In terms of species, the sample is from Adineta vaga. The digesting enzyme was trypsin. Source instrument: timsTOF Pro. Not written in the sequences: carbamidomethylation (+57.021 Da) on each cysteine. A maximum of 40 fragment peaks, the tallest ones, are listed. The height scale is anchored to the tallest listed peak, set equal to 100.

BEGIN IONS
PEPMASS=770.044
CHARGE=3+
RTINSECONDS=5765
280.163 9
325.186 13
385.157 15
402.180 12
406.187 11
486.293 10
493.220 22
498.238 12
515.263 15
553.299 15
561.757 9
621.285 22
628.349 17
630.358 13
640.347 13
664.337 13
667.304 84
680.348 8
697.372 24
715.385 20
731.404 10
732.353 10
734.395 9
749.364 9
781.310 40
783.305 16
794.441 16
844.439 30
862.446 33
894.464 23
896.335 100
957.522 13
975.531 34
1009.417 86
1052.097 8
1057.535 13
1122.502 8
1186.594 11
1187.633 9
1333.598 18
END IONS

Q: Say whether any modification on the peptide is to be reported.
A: Modifications to report: none.

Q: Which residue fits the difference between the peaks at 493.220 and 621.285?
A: The residue mass of glutamine (Q) is 128.059, which matches the gap of 128.065.

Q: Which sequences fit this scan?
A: QLCIISFLPNILDCQSACR (prob. 99%)

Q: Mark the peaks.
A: int(LPN) at 325.186, b3-NH3 at 385.157, b3 at 402.180, y3 at 406.187, y4 at 493.220, b4-NH3 at 498.238, b4 at 515.263, int(PNILD) at 553.299, y9++ at 561.757, y5 at 621.285, b5 at 628.349, y11++ at 667.304, b6-H2O at 697.372, b6 at 715.385, y6 at 781.310, b7-H2O at 844.439, b7 at 862.446, y7 at 896.335, b8-H2O at 957.522, b8 at 975.531, y8 at 1009.417, y9 at 1122.502, y11 at 1333.598
Another precursor seems to contribute: QPIENVLLDVQYYTNDIIR, charge 3, m/z 769.40; its peaks: y5 at 630.358, y6 at 731.404, b7 at 794.441, y7 at 894.464, y8 at 1057.535